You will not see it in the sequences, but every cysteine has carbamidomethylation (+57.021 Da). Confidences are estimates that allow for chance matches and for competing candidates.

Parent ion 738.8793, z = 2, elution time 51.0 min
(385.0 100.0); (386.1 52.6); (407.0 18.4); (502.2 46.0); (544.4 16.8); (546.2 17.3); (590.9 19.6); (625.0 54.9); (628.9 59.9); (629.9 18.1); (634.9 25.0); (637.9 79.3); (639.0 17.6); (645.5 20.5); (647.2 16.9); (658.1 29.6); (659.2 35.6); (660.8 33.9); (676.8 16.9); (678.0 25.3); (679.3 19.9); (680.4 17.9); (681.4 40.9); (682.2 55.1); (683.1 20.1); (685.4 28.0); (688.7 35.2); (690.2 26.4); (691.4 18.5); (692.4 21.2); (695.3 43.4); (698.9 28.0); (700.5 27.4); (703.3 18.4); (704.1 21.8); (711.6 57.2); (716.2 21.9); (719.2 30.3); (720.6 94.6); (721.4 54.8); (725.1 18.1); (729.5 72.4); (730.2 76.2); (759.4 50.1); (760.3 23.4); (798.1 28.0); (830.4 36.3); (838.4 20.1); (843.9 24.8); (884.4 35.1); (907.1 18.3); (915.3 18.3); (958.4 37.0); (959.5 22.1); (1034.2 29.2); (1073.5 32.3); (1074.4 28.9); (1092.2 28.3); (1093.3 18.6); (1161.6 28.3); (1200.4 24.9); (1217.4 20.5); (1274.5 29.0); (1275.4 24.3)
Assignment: TTNSDQATGVEIIK
Certainty: 0.99
Lower-ranked matches: -
Modified residues: none | Molecular formula: C61H105N17O25 | Calculated monoisotopic mass: 1475.7468 Da | Error: -1.8 ppm | Bond coverage: 7 of 13 | Precursor neutral mass: 1475.744 Da | Residues the ladder does not order: N3-S4, T8-V10, E11-I12, I13-K14
Assignments:
502.2,y4
637.9,y12++
647.2,b6
690.2,a7
729.5,p-H2O++
759.4,y7
760.3,y7 13C
830.4,y8
958.4,y9
959.5,y9 13C
1073.5,y10
1200.4,b12-NH3
1217.4,b12
1274.5,y12
1275.4,y12 13C

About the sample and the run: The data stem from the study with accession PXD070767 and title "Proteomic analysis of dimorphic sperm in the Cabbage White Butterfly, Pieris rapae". Biological source: Pieris rapae rapae. Sperm from ejaculatory duct separated by panning in PBS with protease inhibitor, pelleted; tryptic peptides on 50 cm PepMap C18, 240 min gradient, Orbitrap Fusion Lumos DDA positive mode, CID MS2; label-free quantification in Proteome Discoverer 2.4. Conditions of this sample: health: wild-caught adult male. Protein cleavage by trypsin. The spectra come from Orbitrap Fusion Lumos, and fragmentation was by CID. Fragment tolerance: 0.5 m/z.